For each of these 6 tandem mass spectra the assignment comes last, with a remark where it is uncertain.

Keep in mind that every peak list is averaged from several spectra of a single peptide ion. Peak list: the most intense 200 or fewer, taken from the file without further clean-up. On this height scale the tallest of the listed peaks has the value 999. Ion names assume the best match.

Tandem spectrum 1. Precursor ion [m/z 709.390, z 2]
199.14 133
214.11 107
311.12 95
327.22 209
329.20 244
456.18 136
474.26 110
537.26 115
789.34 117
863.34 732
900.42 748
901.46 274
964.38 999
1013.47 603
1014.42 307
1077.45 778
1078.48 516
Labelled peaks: 863.34: y8, 964.38: y9 +T, 1077.45: y10 +L, 789.34: y7-NH3, 537.26: b6-H2O, 214.11: a3, 1078.48: y10 13C
Rank 1: GALVLTGQLGDVM(ox)K (tentative)

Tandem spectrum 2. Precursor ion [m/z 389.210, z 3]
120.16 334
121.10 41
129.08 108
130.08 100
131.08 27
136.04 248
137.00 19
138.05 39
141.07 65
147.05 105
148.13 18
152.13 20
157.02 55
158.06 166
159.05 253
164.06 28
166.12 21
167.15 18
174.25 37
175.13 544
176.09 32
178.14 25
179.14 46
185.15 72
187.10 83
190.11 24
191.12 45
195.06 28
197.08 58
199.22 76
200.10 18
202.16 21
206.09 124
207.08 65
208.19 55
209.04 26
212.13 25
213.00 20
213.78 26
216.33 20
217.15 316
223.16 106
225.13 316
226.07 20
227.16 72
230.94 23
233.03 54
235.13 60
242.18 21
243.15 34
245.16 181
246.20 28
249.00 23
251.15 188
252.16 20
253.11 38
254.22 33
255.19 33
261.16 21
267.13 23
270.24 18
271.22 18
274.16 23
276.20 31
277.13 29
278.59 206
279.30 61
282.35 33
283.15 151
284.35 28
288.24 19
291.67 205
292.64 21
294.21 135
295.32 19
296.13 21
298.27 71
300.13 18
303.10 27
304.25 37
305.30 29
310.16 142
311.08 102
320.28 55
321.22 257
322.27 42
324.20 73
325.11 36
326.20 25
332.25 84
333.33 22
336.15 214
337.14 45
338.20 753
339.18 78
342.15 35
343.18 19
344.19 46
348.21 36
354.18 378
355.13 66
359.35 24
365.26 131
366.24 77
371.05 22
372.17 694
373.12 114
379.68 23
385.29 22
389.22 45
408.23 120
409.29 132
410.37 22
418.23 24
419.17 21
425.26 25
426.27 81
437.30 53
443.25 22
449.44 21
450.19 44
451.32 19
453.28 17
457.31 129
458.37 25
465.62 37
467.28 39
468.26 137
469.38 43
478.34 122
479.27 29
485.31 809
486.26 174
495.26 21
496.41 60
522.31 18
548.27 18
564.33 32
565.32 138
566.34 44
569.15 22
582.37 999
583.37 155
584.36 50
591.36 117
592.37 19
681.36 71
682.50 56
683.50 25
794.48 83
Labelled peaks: 175.13: y1 +R, 338.20: y2 +Y, 582.37: y4 +PF, 291.67: y4^2+, 794.48: y6 +LV, 235.13: b2 +FS, 372.17: b3 +H, 321.22: y2-NH3, 468.26: y3-NH3, 565.32: y4-NH3, 217.15: b2-H2O, 354.18: b3-H2O, 332.25: b6-H2O^2+ or y5-H2O^2+, 485.31: y3 or b4, 120.16: F immonium, 136.04: Y immonium, 355.13: b3-H2O 13C, 373.12: b3 13C, 469.38: y3-NH3 13C, 583.37: y4 13C
Rank 1: FSHLVPFYR (firm)
Chemical formula: C58H80N14O12
Explained intensity: 47%

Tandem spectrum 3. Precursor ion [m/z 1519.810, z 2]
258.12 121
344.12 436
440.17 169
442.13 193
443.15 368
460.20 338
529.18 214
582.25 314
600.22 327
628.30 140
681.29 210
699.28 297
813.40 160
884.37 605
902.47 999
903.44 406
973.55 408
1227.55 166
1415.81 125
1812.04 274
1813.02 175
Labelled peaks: 460.20: y4, 902.47: y8, 973.55: y9 +A, 1415.81: y13, 1812.04: y17, 442.13: b5, 529.18: b6 +S, 600.22: b7 +A, 699.28: b8 +V, 813.40: b9 +N, 884.37: b10 +A, 1227.55: b13 +PM(ox)V, 258.12: y2-H2O, 443.15: y4-NH3, 582.25: b7-H2O, 681.29: b8-H2O, 903.44: y8 13C, 1813.02: y17 13C
Rank 1: GELAASAVNAPM(ox)VPAEVLSELAPFVVLAEK (good)
Chemical formula: C137H224N32O43S
Explained intensity: 88%

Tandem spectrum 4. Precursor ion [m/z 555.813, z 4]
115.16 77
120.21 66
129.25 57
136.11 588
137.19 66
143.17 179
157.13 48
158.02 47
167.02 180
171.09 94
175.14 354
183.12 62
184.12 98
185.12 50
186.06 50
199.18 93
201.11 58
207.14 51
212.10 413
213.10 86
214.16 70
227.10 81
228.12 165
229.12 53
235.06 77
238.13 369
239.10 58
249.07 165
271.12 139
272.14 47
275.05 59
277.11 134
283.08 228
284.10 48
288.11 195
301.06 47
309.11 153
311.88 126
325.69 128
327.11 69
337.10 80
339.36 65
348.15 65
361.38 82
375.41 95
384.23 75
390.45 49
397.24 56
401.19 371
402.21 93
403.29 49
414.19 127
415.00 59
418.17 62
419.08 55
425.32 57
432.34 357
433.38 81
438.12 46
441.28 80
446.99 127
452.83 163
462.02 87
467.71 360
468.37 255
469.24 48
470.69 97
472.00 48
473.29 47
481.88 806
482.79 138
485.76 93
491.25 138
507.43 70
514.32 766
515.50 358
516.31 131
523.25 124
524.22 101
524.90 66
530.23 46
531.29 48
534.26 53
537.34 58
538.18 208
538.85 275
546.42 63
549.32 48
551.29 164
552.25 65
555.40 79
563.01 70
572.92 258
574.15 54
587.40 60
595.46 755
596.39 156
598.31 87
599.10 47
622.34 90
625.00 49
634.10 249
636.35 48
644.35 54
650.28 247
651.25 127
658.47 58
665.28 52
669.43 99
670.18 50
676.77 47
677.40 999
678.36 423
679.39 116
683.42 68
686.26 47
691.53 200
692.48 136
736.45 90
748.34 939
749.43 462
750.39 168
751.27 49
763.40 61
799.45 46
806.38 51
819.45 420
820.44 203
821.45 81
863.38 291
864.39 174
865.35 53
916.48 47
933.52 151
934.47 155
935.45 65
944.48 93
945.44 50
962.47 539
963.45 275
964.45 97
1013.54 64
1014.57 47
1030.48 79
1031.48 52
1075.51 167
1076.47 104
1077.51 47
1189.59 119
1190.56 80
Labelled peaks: 175.14: y1 +R, 288.11: y2 +L, 401.19: y3 +I, 514.32: y4 +L, 677.40: y5 +Y, 748.34: y6 +A, 819.45: y7 +A, 934.47: y8 +N(deam), 467.71: y8^2+, 736.45: y14^2+, 277.11: b2 +IY, 414.19: b3 +H, 650.28: b5 +HV, 325.69: b5^2+, 806.38: b7 +VG, 863.38: b8 +G, 432.34: b8^2+, 962.47: b9 +V, 481.88: b9^2+, 1075.51: b10 +L, 538.18: b10^2+, 1189.59: b11 +N, 595.46: b11^2+, 271.12: y2-NH3, 384.23: y3-NH3, 916.48: y8-H2O, 1013.54: y9-H2O, 944.48: b9-H2O, 249.07: a2, 523.25: a4, 622.34: a5, 136.11: Y immonium, 402.21: y3 13C, 515.50: y4 13C, 651.25: b5 13C, 678.36: y5 13C, 820.44: y7 13C, 864.39: b8 13C, 935.45: y8 13C, 945.44: b9-H2O 13C, 963.45: b9 13C, 1014.57: y9-H2O 13C, 1076.47: b10 13C, 1190.56: b11 13C
Rank 1: IYHHVVGGVLNPN(deam)AAYLILR (good); else IYHHVVGGVLN(deam)PNAAYLILR (speculative)
Chemical formula: C104H162N28O26
Explained intensity: 54%

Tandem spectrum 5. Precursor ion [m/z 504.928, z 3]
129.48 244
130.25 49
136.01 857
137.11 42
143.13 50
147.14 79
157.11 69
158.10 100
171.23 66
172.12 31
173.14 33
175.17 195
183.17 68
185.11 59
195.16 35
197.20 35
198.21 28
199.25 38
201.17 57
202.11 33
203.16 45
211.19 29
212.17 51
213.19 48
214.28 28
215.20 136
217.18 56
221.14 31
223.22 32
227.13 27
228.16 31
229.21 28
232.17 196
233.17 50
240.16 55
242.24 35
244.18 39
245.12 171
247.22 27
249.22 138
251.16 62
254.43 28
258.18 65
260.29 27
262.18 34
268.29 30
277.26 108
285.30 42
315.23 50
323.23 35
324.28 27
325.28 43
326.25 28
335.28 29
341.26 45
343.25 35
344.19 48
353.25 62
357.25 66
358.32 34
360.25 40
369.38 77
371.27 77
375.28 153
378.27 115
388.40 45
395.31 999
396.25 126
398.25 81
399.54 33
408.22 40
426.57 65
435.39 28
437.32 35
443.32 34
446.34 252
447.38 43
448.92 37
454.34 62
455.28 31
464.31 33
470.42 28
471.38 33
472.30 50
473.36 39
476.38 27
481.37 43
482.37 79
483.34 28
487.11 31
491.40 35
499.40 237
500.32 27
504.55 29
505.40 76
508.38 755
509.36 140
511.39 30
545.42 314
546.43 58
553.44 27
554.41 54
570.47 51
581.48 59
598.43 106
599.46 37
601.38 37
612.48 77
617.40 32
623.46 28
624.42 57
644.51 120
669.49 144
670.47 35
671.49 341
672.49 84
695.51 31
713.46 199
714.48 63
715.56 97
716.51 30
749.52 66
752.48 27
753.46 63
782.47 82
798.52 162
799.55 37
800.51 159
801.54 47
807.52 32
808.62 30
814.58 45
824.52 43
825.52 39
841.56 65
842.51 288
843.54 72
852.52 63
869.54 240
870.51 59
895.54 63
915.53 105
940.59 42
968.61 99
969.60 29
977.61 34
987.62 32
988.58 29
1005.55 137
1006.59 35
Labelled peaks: 175.17: y1 +R, 232.17: y2 +G, 395.31: y3 +Y, 508.38: y4 +L, 671.49: y5 +Y, 800.51: y6 +E, 915.53: y7 +D, 242.24: b2 +KI, 371.27: b3 +E, 499.40: b4 +Q, 598.43: b5 +V, 713.46: b6 +D, 842.51: b7 +E, 1005.55: b8 +Y, 158.10: y1-NH3, 215.20: y2-NH3, 378.27: y3-NH3, 782.47: y6-H2O, 136.01: Y immonium, 396.25: y3 13C, 500.32: b4 13C, 509.36: y4 13C, 599.46: b5 13C, 672.49: y5 13C, 714.48: b6 13C, 801.54: y6 13C, 843.54: b7 13C, 1006.59: b8 13C
Rank 1: KIEQVDEYLYGR (firm)
Chemical formula: C68H105N17O22
Explained intensity: 45%

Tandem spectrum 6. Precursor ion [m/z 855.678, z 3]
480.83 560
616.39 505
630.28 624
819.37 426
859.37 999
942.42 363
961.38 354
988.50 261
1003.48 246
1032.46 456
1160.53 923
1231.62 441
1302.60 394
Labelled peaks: 819.37: y7, 630.28: b6, 859.37: b8 +ND, 480.83: b9^2+ +T, 1160.53: b11 +AE, 1231.62: b12 +A, 616.39: b12^2+, 1302.60: b13 +A, 988.50: y9-NH3, 942.42: b9-H2O, 1003.48: a10
Rank 1: GRDEGDNDTAEAANGSADDAEKENN (good)
Chemical formula: C96H149N33O50
Explained intensity: 88%

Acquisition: The sample is from Zea mays. Fragmentation: HCD. The fragment scans are low resolution (about ±0.5 m/z).